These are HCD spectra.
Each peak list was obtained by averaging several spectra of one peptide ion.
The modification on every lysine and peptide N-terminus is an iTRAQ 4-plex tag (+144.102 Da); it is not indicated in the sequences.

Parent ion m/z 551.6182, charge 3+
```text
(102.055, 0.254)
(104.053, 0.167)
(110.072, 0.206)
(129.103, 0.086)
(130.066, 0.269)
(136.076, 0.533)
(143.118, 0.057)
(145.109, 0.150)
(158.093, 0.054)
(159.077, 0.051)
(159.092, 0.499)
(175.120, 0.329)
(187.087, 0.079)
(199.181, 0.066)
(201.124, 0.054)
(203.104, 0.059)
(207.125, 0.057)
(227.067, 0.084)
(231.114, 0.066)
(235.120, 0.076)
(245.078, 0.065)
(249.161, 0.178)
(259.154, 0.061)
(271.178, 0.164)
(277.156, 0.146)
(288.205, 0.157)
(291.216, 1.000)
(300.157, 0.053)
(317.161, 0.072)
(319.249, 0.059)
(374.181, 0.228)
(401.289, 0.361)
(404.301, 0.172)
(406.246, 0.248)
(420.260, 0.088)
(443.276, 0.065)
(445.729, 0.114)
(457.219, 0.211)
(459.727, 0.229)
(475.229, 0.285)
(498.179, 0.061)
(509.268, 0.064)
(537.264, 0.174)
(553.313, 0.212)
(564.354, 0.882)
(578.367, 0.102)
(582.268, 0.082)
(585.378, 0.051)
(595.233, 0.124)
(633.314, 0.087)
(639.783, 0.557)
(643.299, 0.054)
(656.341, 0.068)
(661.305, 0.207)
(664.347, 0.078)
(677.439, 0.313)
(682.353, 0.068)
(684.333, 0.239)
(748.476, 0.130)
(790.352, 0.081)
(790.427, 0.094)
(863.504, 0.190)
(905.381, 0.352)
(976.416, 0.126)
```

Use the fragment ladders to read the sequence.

The 3+ precursor ion, m/z 551.6182, has neutral mass 1651.833 Da.

y series, C-terminal end first, starting from the mass of water plus a proton (19.018):
y1 175.120: +156.102 = R
y2 288.205: +113.085 = L/I
y3 401.289: +113.084 = L/I
y4 564.354: +163.065 = Y
y5 677.439: +113.085 = L/I
y6 748.476: +71.037 = A
y7 863.504: +115.028 = D
MH+ exceeds the last y ion by 789.34, corresponding to residues not identified by this step

b series, N-terminal end first, starting from the mass of a proton (1.007):
b1 259.154: +258.147 = N with the terminal +144.10
b2 374.181: +115.027 = D
b3 475.229: +101.048 = T
b4 661.305: +186.076 = W
b5 790.352: +129.047 = E
b6 905.381: +115.029 = D
b7 976.416: +71.035 = A

Matched peptide: NDTWEDALYIIR. Calculated mass: 1651.833 Da. Caveat: nothing in these steps tells L from I.

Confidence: very strong
Assigned peaks: {"175.120": "y1", "288.205": "y2", "401.289": "y3", "564.354": "y4", "677.439": "y5", "748.476": "y6", "863.504": "y7", "259.154": "b1", "374.181": "b2", "475.229": "b3", "661.305": "b4", "790.352": "b5", "905.381": "b6", "976.416": "b7", "158.093": "y1-NH3", "271.178": "y2-NH3", "457.219": "b3-H2O", "643.299": "b4-H2O", "633.314": "a4", "227.067": "internal ED-H2O", "245.078": "internal ED", "249.161": "internal LY-CO", "277.156": "internal LY", "300.157": "internal DAL", "102.055": "immonium E", "136.076": "immonium Y", "159.092": "immonium W", "145.109": "cleaved tag"}